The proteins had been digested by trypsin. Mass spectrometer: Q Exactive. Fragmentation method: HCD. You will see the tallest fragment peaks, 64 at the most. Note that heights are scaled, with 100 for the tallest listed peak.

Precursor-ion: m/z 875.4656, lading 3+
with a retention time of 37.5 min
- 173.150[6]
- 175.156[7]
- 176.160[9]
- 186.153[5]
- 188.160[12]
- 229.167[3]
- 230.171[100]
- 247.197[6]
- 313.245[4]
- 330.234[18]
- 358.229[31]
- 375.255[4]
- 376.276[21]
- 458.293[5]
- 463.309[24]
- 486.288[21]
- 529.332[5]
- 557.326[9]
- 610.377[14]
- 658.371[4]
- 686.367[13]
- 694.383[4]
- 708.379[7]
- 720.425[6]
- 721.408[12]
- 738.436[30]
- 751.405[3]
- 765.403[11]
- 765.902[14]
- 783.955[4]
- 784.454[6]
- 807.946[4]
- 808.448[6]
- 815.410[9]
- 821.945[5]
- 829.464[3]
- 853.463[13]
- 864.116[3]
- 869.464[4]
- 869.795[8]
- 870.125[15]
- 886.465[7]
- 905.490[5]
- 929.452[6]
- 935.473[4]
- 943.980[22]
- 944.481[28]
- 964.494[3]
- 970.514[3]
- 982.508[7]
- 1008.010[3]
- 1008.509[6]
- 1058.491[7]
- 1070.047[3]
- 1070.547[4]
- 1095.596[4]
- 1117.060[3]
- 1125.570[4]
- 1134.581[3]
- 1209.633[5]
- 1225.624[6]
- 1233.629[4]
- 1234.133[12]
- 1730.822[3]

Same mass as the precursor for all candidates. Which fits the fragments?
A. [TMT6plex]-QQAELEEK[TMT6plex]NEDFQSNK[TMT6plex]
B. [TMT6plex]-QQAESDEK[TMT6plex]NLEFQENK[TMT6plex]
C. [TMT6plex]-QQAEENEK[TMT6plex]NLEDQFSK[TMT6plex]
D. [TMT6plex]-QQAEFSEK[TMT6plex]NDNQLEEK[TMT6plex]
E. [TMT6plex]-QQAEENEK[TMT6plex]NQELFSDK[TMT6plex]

[TMT6plex]-QQAEENEK[TMT6plex]NLEDQFSK[TMT6plex], choice C. Matched b and y ions by option: 6 for A, 6 for B, 24 for C, 6 for D and 15 for E.

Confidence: 0.99
Assigned peaks:
- cleaved tag, 230.171
- a1, 330.234
- b1, 358.229
- y1, 376.276
- a2, 458.293
- y2, 463.309
- b2, 486.288
- a3, 529.332
- b3, 557.326
- y3, 610.377
- a4, 658.371
- b4, 686.367
- b8^2, 708.379
- y4-H2O, 720.425
- y4-NH3, 721.408
- y4, 738.436
- b9^2, 765.403
- b9^2 13C, 765.902
- y9^2, 783.955
- y9^2 13C, 784.454
- b5, 815.410
- b10^2, 821.945
- y5, 853.463
- prec-H2O^3, 869.464
- prec-NH3^3, 869.795
- prec-NH3^3 13C, 870.125
- b11^2, 886.465
- y11^2, 905.490
- b6, 929.452
- b12-NH3^2, 935.473
- b12^2, 943.980
- b12^2 13C, 944.481
- y6-H2O, 964.494
- y6, 982.508
- b13^2, 1008.010
- b13^2 13C, 1008.509
- b7, 1058.491
- y14^2, 1070.047
- y14^2 13C, 1070.547
- y7, 1095.596
- y15-NH3^2, 1125.570
- y8, 1209.633